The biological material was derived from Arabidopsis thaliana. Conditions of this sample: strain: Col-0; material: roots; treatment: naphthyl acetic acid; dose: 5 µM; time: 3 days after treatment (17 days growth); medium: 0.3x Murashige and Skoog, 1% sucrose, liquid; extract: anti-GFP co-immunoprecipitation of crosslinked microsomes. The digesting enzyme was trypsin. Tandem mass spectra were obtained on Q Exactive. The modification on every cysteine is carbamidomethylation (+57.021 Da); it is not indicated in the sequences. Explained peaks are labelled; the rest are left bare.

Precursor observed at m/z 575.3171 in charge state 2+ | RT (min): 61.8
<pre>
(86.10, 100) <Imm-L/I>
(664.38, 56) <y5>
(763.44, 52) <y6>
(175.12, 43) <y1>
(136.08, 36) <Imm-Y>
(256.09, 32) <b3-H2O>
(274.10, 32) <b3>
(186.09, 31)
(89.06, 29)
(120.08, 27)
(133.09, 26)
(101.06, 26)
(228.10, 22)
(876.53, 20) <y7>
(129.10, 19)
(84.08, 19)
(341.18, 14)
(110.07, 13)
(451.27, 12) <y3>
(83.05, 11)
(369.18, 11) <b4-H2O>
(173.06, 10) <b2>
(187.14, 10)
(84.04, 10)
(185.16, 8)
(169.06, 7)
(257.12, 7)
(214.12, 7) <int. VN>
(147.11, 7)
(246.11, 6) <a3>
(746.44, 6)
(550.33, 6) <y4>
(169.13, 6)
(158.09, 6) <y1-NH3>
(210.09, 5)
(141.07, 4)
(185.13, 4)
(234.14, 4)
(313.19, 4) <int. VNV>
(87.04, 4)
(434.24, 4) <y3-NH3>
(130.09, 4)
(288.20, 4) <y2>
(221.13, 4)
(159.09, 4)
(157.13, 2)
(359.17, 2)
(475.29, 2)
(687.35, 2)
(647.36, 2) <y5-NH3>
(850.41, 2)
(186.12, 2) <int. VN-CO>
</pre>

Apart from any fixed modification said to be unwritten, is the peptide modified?
No modifications to list.

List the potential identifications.
DGTLVNVYLR
Confidence: near certain
Other contenders: -

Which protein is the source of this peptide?
UDP-N-acetylglucosamine--dolichyl-phosphate N-acetylglucosaminephosphotransferase (AN1_LOCUS10645, A0A654F268), residues 385 to 394 (not unique: other genes encoding it, 4).

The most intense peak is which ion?
The peak at m/z 86.10 is Imm-L/I: the immonium ion of leucine or isoleucine.